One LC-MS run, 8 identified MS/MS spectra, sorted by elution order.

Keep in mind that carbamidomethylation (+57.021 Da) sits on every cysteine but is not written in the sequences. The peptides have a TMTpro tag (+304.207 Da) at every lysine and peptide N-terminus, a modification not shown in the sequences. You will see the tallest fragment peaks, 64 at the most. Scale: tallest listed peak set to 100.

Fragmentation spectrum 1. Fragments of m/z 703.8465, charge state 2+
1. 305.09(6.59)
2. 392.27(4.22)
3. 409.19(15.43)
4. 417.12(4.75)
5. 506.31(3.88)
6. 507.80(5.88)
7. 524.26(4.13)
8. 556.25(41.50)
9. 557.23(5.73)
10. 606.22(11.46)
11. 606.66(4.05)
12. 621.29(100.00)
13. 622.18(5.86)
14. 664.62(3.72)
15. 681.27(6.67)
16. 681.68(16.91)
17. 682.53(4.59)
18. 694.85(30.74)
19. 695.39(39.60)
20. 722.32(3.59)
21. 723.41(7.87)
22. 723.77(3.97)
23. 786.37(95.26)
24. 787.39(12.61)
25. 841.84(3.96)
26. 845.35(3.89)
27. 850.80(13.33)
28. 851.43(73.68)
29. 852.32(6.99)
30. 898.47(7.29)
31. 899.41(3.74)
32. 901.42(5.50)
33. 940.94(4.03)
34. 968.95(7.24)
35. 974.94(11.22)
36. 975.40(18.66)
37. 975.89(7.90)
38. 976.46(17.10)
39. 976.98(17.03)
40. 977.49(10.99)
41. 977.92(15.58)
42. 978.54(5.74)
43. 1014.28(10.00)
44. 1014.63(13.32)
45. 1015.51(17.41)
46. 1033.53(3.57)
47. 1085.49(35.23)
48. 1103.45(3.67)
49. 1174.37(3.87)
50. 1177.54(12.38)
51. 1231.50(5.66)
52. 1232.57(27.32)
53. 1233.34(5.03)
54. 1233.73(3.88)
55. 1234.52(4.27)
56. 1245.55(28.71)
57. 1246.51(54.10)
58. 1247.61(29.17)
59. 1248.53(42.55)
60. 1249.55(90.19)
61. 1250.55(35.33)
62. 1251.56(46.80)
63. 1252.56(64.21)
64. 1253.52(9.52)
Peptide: SNDTEYAFR (0.99)
Bond coverage: 7 of 8
Measured neutral mass: 1405.678 Da
Fragment assignments:
* 305.09 = y2-17
* 392.27 = b1
* 506.31 = b2
* 556.25 = y4
* 557.23 = y4 M+1
* 621.29 = b3
* 622.18 = b3 M+1
* 694.85 = p-18^2
* 722.32 = b4
* 786.37 = y6
* 787.39 = y6 M+1
* 851.43 = b5
* 852.32 = b5 M+1
* 901.42 = y7
* 1015.51 = y8
* 1085.49 = b7
* 1232.57 = b8

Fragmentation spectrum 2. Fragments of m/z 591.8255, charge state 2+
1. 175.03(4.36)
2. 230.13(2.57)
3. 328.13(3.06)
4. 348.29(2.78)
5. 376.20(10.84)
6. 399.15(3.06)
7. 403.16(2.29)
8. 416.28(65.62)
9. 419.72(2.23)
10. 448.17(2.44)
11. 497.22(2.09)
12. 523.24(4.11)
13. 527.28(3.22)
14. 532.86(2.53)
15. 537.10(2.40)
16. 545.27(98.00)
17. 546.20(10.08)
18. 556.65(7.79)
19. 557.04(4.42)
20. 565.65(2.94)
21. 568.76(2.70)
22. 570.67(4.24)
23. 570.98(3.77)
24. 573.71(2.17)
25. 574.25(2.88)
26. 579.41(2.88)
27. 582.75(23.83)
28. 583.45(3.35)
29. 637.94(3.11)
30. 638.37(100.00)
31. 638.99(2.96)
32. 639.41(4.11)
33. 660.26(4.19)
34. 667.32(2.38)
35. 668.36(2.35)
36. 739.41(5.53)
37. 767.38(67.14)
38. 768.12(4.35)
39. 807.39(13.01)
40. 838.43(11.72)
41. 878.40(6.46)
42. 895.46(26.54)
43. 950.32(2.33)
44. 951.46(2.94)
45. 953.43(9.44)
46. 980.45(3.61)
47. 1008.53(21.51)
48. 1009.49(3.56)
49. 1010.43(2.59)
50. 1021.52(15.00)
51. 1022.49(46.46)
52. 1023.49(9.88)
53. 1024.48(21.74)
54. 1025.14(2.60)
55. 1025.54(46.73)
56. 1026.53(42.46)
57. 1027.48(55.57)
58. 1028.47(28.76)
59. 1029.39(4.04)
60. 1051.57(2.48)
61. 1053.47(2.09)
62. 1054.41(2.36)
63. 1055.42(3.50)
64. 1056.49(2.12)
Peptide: AFDEAGIR (0.99)
Bond coverage: 7 of 7
Protein's organism: Streptomyces formicae
Measured neutral mass: 1181.636 Da
Fragment assignments:
* 175.03 = y1
* 328.13 = y3-17
* 348.29 = a1
* 376.20 = b1
* 399.15 = y4-17
* 416.28 = y4
* 523.24 = b2
* 527.28 = y5-18
* 545.27 = y5
* 546.20 = y5 M+1
* 582.75 = p-18^2
* 638.37 = b3
* 660.26 = y6
* 739.41 = a4
* 767.38 = b4
* 807.39 = y7
* 838.43 = b5
* 895.46 = b6
* 1008.53 = b7
* 1009.49 = b7 M+1

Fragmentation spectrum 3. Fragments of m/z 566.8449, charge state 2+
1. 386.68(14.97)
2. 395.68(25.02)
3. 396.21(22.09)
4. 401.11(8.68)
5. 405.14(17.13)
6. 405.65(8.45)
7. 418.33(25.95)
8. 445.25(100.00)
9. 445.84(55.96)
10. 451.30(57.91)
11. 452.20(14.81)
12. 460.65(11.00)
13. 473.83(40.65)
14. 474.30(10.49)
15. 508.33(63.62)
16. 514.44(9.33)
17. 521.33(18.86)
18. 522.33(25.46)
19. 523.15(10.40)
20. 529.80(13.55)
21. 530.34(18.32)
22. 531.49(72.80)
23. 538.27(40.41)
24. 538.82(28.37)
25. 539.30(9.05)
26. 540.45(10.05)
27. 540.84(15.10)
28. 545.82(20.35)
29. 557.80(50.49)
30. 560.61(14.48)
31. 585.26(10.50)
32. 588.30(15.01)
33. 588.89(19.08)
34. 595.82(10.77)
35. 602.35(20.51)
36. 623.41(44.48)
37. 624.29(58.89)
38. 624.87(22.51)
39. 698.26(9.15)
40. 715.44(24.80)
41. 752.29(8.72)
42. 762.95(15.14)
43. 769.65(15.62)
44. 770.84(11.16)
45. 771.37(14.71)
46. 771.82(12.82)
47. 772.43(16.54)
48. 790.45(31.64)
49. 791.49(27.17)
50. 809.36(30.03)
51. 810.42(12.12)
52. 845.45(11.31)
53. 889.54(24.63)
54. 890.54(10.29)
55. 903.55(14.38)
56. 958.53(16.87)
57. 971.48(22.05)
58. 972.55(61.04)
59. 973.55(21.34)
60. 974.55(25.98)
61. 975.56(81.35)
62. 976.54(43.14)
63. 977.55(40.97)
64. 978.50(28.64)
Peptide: IIPCGIR (0.90)
Bond coverage: 4 of 6
Protein's organism: Streptomyces formicae
Measured neutral mass: 1131.675 Da
Fragment assignments:
* 418.33 = b1
* 531.49 = b2
* 557.80 = p-18^2
* 602.35 = y5
* 715.44 = y6
* 845.45 = b5
* 958.53 = b6

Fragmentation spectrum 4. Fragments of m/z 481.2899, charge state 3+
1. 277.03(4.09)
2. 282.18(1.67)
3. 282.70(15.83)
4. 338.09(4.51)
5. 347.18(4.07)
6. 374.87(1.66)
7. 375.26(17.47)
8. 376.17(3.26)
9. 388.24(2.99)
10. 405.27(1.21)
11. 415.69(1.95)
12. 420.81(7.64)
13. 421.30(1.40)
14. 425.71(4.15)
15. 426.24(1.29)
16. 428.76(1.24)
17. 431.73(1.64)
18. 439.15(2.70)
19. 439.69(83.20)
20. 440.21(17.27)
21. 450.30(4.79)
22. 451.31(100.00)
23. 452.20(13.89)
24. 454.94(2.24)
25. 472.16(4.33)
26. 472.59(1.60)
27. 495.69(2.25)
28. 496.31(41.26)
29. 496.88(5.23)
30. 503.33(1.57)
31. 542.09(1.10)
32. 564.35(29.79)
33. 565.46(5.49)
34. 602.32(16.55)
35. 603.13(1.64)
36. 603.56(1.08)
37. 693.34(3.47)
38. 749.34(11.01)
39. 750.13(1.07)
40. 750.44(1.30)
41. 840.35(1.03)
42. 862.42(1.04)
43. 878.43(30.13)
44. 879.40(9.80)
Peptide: MEELALK (0.90); else APEFELK (0.05)
Different peptides fit this precursor.
Bond coverage: 4 of 6
Protein's organism: Streptomyces formicae
Measured neutral mass: 1440.848 Da
Fragment assignments, taking the likeliest candidate:
* 282.70 = y2^2
* 375.26 = y4^2
* 439.15 = y5^2
* 440.21 = b5^2
* 451.31 = y1
* 452.20 = y1 M+1
* 496.31 = b6^2
* 564.35 = y2
* 878.43 = b5
* 879.40 = b5 M+1

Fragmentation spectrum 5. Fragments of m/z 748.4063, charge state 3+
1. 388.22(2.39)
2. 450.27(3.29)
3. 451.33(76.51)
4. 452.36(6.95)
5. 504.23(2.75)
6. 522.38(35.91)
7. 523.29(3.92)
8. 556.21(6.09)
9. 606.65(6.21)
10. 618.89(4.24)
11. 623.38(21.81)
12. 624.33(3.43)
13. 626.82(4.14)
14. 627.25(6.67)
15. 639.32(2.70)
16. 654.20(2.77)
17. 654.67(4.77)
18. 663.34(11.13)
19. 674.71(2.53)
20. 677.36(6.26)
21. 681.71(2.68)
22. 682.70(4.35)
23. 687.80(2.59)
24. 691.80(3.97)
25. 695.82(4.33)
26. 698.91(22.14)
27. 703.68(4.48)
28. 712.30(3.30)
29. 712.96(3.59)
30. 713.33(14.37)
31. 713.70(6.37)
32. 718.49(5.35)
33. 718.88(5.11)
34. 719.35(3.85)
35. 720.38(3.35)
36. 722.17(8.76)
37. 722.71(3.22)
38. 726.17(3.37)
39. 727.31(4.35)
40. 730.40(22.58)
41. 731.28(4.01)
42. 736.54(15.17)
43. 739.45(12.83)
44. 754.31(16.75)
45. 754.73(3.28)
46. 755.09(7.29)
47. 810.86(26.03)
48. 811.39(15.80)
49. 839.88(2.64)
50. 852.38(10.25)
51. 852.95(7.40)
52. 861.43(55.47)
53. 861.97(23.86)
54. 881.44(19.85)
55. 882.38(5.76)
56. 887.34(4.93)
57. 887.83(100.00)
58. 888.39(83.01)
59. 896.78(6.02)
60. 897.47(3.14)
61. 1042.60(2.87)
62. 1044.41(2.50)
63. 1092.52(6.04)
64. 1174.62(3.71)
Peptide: AEATGFPEEAEALTAK (0.99)
Bond coverage: 8 of 15
Protein's organism: Streptomyces formicae
Measured neutral mass: 2242.197 Da
Fragment assignments:
* 451.33 = y1
* 452.36 = y1 M+1
* 522.38 = y2
* 523.29 = y2 M+1
* 618.89 = b9^2
* 623.38 = y3
* 677.36 = b4
* 718.49 = y4-18
* 718.88 = b11^2
* 736.54 = y4
* 754.31 = b12^2
* 810.86 = b13^2
* 852.38 = b14-18^2
* 861.43 = b14^2
* 881.44 = b6
* 882.38 = b6 M+1
* 887.83 = b15-18^2

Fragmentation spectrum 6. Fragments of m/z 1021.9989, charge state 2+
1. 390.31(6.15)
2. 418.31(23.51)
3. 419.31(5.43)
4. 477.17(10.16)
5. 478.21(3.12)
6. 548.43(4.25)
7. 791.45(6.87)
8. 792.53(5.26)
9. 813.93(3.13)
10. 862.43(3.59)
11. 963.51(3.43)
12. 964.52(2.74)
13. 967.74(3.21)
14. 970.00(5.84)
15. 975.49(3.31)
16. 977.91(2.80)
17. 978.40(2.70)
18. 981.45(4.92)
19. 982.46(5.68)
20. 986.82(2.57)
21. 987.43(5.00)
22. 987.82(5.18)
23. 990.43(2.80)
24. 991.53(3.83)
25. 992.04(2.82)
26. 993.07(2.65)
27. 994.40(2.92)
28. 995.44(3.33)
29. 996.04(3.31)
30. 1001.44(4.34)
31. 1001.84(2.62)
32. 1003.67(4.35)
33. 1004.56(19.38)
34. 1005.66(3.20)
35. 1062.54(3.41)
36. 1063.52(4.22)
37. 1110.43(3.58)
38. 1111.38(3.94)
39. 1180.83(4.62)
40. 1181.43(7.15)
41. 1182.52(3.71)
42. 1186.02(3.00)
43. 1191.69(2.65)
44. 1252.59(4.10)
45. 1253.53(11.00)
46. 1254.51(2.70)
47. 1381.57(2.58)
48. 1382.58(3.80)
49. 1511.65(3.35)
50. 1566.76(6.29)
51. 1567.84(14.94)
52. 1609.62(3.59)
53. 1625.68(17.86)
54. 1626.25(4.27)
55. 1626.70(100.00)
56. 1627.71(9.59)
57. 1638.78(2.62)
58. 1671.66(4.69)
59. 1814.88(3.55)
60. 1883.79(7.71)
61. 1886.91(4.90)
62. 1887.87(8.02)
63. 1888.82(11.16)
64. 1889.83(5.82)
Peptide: LPFEAAEQNFDAACR (0.99)
Bond coverage: 7 of 14
Protein's organism: Streptomyces formicae
Measured neutral mass: 2041.983 Da
Fragment assignments:
* 390.31 = a1
* 418.31 = b1
* 419.31 = b1 M+1
* 477.17 = y4
* 478.21 = y4 M+1
* 791.45 = b4
* 862.43 = b5
* 963.51 = y8-18
* 981.45 = y8
* 1062.54 = b7
* 1110.43 = y9
* 1181.43 = y10
* 1182.52 = y10 M+1
* 1252.59 = y11
* 1381.57 = y12
* 1511.65 = y13-17
* 1566.76 = b11
* 1625.68 = y14

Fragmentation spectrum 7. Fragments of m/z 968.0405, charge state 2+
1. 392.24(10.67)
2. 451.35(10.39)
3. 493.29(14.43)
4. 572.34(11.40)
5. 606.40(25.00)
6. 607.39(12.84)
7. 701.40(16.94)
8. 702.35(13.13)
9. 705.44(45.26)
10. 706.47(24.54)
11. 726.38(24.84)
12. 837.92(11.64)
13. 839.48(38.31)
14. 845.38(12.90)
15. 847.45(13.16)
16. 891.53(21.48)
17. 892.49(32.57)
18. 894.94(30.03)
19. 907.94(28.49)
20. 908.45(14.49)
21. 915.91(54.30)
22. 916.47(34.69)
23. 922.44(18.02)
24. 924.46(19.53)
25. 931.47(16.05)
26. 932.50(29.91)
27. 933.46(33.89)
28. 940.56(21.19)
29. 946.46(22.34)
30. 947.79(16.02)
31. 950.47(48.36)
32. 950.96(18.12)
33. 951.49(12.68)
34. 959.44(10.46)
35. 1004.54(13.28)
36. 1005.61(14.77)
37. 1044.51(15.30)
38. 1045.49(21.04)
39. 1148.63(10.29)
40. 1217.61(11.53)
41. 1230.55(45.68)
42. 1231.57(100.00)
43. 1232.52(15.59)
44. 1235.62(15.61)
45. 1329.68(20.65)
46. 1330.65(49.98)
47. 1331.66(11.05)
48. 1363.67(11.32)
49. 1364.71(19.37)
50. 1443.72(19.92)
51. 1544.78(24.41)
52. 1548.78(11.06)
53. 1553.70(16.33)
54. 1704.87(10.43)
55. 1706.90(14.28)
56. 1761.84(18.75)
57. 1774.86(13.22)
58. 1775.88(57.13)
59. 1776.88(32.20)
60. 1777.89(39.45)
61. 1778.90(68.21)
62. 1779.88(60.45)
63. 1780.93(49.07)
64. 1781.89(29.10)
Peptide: STLVGEITEELAGVGR (0.90)
Bond coverage: 8 of 15
Protein's organism: Streptomyces formicae
Measured neutral mass: 1934.066 Da
Fragment assignments:
* 392.24 = b1
* 493.29 = b2
* 572.34 = y6
* 606.40 = b3
* 607.39 = b3 M+1
* 701.40 = y7
* 705.44 = b4
* 706.47 = b4 M+1
* 891.53 = b6
* 931.47 = y9
* 1004.54 = b7
* 1044.51 = y10
* 1230.55 = y12
* 1329.68 = y13
* 1363.67 = b10

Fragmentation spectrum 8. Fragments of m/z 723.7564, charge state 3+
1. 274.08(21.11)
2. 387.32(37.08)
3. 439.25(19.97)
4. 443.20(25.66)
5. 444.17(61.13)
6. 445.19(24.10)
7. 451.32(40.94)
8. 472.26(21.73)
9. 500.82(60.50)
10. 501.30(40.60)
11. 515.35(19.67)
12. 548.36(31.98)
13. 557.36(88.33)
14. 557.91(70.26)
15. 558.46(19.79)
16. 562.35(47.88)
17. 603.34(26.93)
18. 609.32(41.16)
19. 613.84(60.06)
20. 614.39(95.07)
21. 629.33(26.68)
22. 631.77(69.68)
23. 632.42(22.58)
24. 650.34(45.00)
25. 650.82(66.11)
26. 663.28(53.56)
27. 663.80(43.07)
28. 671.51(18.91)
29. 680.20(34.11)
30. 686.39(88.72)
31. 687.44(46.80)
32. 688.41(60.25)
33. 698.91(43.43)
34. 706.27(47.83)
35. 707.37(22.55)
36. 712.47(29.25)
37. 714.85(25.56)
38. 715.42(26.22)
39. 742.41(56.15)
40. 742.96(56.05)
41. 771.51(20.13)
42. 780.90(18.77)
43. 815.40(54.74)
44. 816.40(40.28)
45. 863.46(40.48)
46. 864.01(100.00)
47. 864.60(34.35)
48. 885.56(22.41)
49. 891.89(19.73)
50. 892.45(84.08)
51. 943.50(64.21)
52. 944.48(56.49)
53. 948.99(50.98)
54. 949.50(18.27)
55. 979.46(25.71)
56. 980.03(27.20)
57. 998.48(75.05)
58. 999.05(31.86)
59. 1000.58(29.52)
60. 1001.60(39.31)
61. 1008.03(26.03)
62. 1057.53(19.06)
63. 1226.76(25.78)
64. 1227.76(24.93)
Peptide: SGLPLLDLIQEGNAGLVR (0.99)
Bond coverage: 12 of 17
Measured neutral mass: 2168.247 Da
Fragment assignments:
* 274.08 = y2
* 387.32 = y3
* 444.17 = y4
* 445.19 = y4 M+1
* 472.26 = y9^2
* 515.35 = y5
* 562.35 = b3
* 614.39 = b9^2
* 629.33 = y6
* 686.39 = y7
* 687.44 = y7 M+1
* 742.41 = b11^2
* 815.40 = y8
* 863.46 = b14^2
* 885.56 = b6
* 892.45 = b15^2
* 943.50 = y9
* 948.99 = b16^2
* 998.48 = b17^2
* 1000.58 = b7
* 1226.76 = b9
* 1227.76 = b9 M+1

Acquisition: The biological material was derived from Streptomyces formicae. The sample: material: whole-cell biomass; medium: SFM agar; time: 5 days growth. The peptides result from digestion with trypsin. Mass spectrometer Orbitrap Eclipse, fragmentation CID. The fragment scans are low resolution (about ±0.5 m/z).